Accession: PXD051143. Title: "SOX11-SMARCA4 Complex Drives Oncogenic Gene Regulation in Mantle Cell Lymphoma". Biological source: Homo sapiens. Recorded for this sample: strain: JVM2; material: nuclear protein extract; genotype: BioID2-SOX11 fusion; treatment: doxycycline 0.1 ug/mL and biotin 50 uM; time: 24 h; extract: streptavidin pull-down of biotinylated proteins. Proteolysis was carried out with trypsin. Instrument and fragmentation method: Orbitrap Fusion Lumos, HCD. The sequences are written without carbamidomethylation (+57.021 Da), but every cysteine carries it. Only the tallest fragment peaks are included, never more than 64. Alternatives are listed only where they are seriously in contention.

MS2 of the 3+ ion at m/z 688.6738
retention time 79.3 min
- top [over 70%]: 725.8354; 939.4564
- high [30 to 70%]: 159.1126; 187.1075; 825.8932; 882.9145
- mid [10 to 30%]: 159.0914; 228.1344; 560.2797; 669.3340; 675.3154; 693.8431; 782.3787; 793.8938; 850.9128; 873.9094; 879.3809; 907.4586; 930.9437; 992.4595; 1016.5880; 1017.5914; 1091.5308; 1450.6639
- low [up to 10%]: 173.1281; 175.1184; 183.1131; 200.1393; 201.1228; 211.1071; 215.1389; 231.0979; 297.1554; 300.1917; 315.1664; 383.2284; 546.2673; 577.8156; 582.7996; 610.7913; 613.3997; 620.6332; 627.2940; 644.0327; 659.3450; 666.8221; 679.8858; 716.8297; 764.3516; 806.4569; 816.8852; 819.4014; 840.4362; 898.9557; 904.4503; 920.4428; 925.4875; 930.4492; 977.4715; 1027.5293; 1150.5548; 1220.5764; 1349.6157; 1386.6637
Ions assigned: a2 = 159.1126 | int(SI-CO) = 173.1281 | y1 = 175.1184 | int(SI-H2O) = 183.1131 | b2 = 187.1075 | int(LN-CO) = 200.1393 | int(SI) = 201.1228 | int(IT) = 215.1389 | int(LN) = 228.1344 | int(TE) = 231.0979 | int(LNS-H2O) = 297.1554 | b3 = 300.1917 | int(LNS) = 315.1664 | y9^2+ = 546.2673 | y10^2+ = 610.7913 | y5 = 627.2940 | y11^2+ = 675.3154 | y12-H2O^2+ = 716.8297 | y12^2+ = 725.8354 | y6 = 764.3516 | y13^2+ = 782.3787 | y14-CH4SO^2+ = 793.8938 | y14-H2O^2+ = 816.8852 | y14^2+ = 825.8932 | y15-CH4SO^2+ = 850.9128 | y15-H2O^2+ = 873.9094 | y7 = 879.3809 | y15^2+ = 882.9145 | y16-CH4SO^2+ = 907.4586 | y16-H2O^2+ = 930.4492 | y16-NH3^2+ = 930.9437 | y16^2+ = 939.4564 | y8 = 992.4595 | y9-CH4SO = 1027.5293 | y9 = 1091.5308 | y10 = 1220.5764 | y11 = 1349.6157 | y12-CH4SO = 1386.6637 | y12 = 1450.6639
Peptide: SVLNSITEEVLDHM[Oxidation]GTFR
Est. probability: 99%
Mods: oxidation on M14
Theoretical neutral mass: 2062.9994 Da
Precursor error: +0.1 ppm
Matched intensity: 77%
Backbone bonds with an ion: 13 of 17
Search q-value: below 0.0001
From protein: Origin recognition complex subunit 2 (ORC2, Q13416)
Protein positions: 350-367
Residues the ladder does not order: S1-V2, M14-F17